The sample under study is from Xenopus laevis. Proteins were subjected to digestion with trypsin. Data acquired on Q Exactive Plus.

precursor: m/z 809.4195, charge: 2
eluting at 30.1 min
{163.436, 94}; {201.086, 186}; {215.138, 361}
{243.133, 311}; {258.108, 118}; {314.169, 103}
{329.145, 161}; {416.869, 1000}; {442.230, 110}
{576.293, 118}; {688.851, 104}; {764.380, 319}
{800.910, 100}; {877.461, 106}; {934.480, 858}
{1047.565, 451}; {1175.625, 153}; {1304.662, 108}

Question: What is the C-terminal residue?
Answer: K = lysine.

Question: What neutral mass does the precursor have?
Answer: 1616.824 Da, from (m/z − 1.00728) × 2.

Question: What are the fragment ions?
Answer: 576.293 is y_5 | 764.380 is y_7 +ST | 877.461 is y_8 +L | 934.480 is y_9 +G | 1047.565 is y_10 +L | 1175.625 is y_11 +Q | 1304.662 is y_12 +E | 243.133 is b_2 +EL | 314.169 is b_3 +A | 215.138 is a_2 | 800.910 is parent-NH3^2 | 201.086 is internal-AE | 258.108 is internal-EQ | 329.145 is internal-AEQ | 442.230 is internal-LAEQ

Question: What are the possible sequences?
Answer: ELAEQLGLSTGDKEK (near certain, 99%)